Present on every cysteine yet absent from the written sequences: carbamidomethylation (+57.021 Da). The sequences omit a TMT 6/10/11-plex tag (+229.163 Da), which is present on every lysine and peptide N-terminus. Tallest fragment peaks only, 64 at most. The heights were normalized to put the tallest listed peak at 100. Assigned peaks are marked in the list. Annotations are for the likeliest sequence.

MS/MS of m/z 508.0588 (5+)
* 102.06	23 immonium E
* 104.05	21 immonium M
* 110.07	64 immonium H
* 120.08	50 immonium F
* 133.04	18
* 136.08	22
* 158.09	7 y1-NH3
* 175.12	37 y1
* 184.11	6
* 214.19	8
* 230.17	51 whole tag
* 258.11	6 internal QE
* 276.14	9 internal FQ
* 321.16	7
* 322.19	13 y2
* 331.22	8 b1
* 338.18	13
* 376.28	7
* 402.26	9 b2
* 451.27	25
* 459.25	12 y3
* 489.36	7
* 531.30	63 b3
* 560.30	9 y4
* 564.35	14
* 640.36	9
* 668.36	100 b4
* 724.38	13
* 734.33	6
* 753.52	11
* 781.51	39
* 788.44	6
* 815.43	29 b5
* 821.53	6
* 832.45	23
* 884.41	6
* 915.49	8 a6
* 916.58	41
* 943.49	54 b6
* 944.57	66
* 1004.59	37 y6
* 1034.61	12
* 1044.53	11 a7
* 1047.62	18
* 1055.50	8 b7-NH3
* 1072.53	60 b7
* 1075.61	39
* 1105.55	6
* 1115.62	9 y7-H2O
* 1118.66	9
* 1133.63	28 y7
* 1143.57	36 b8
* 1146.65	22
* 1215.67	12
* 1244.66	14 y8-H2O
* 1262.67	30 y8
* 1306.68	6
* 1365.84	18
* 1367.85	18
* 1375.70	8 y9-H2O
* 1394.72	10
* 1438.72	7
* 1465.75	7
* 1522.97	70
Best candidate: TAEHFQEAMEESKTHFR 99%
Error: -0.2 ppm
Intensity explained: 57%
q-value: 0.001
Protein match: 45 kDa calcium-binding protein (SDF4, Q9BRK5)
Location: 131-147

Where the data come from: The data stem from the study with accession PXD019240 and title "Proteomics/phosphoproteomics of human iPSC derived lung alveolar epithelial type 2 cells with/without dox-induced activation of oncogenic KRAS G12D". The sample was taken from Homo sapiens. Protease used: trypsin. Data were collected on Q Exactive HF-X. Fragment m/z values are singly charged equivalents where a charge could be assigned, and as recorded otherwise.